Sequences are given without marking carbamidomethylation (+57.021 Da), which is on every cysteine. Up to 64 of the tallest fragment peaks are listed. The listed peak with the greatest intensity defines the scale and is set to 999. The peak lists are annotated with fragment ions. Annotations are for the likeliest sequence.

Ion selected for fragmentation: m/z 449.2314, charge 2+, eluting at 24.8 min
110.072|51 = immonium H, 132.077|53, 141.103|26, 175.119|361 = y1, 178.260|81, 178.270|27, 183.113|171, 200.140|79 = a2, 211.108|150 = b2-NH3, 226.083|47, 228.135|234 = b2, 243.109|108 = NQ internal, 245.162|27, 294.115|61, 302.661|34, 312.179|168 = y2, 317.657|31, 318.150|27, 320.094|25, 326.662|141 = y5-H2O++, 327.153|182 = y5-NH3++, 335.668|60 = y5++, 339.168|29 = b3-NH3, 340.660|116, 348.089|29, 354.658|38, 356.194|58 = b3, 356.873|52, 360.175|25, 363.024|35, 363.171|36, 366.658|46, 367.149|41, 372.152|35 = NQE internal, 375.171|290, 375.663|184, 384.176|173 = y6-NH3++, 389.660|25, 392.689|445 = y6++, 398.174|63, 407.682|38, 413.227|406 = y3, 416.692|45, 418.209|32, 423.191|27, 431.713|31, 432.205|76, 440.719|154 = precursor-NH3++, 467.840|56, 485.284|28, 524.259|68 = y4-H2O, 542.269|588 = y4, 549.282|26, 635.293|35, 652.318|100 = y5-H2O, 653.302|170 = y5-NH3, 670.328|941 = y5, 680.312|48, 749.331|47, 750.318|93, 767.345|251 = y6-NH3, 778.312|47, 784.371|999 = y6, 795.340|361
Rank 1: INQETHR - almost certain
Modified residues: none
Formula: C36H60N14O13
Calculated mass: 896.4464 Da
Precursor mass error: +2.0 ppm
Cleavages seen: 6 of 6
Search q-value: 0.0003
Measured neutral mass: 896.448 Da

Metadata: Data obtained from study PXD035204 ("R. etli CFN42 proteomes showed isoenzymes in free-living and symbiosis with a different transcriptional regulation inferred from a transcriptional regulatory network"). The analysed material came from Rhizobium etli CFN 42. Recorded for this sample: strain: CFN42; material: free-living cells; setting: free-living culture; time: 6 h growth; medium: minimal medium with ammonium chloride and succinate. Protein digestion was performed with trypsin. Instrument = LTQ; fragmentation = HCD.